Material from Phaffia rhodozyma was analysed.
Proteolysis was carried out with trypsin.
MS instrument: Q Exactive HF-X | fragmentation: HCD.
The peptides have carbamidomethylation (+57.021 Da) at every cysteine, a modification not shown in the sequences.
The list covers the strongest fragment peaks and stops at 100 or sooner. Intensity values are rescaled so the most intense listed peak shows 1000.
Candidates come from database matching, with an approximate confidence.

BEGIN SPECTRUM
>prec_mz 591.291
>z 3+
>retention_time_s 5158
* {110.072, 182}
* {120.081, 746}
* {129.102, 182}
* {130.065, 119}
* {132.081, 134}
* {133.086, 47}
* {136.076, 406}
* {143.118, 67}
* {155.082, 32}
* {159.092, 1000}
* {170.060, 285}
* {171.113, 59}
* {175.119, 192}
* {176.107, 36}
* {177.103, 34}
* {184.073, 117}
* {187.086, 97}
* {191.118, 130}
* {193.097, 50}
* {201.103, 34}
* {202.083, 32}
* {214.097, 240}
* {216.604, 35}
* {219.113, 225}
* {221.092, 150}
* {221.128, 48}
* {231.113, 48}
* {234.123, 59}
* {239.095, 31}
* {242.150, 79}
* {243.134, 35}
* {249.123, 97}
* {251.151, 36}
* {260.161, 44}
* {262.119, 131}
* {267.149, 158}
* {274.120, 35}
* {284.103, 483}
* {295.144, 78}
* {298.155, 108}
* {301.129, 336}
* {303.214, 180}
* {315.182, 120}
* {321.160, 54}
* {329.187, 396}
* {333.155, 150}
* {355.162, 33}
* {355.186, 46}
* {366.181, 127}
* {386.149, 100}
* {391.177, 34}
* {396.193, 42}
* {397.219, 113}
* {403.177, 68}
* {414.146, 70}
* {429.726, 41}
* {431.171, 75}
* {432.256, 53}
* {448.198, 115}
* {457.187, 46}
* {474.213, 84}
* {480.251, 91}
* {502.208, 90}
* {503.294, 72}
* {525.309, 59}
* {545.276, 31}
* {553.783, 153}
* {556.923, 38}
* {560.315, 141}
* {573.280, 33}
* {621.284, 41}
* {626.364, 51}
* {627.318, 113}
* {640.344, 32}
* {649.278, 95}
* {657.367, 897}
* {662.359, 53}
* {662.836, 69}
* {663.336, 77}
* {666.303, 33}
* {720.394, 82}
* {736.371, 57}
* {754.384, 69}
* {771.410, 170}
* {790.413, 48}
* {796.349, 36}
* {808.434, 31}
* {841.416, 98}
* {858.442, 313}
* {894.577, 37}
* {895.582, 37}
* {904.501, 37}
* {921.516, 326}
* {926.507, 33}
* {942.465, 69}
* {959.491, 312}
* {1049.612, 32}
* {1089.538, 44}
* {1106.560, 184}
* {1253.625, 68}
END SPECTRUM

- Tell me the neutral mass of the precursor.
  1770.851 Da, the result of (m/z minus 1.00728) times 3.

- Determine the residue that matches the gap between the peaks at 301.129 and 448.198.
  The difference is 147.069, which corresponds to phenylalanine (F), residue mass 147.068.

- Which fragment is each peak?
  y1 +R at 175.119, y2 +K at 303.214, y3 +E at 432.256, y4 +A at 503.294, y5 +G at 560.315, y6 +P at 657.367, y6(2+) at 329.187, y7 +N at 771.410, y8 +S at 858.442, y8(2+) at 429.726, y9 +T at 959.491, y9(2+) at 480.251, y10 +F at 1106.560, y10(2+) at 553.783, y11 +F at 1253.625, y11(2+) at 627.318, y12(2+) +A at 662.836, y13(2+) +F at 736.371, b2 +WN at 301.129, b3 +F at 448.198, b5 +AF at 666.303, y6-NH3 at 640.344, y7-NH3 at 754.384, y8-NH3 at 841.416, y9-NH3 at 942.465, y10-NH3 at 1089.538, b2-NH3 at 284.103, b3-NH3 at 431.171, b4-NH3 at 502.208, b5-NH3 at 649.278, b6-NH3 at 796.349, internal-PG at 155.082, internal-SN-H2O at 184.073, internal-FA-CO at 191.118, internal-SN at 202.083, internal-FA at 219.113, internal-FT-CO at 221.128, internal-FT-H2O at 231.113, internal-NF-CO at 234.123, internal-FT at 249.123, internal-NF at 262.119, internal-FF-CO at 267.149, internal-FF at 295.144, internal-NFA at 333.155, internal-PGAE at 355.162, internal-FAF at 366.181, internal-FFT at 396.193, immonium F at 120.081, immonium W at 159.092, y12(2+) iso1 at 663.336

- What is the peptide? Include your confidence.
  {"WNFAFFTSNPGAEKR": 0.99}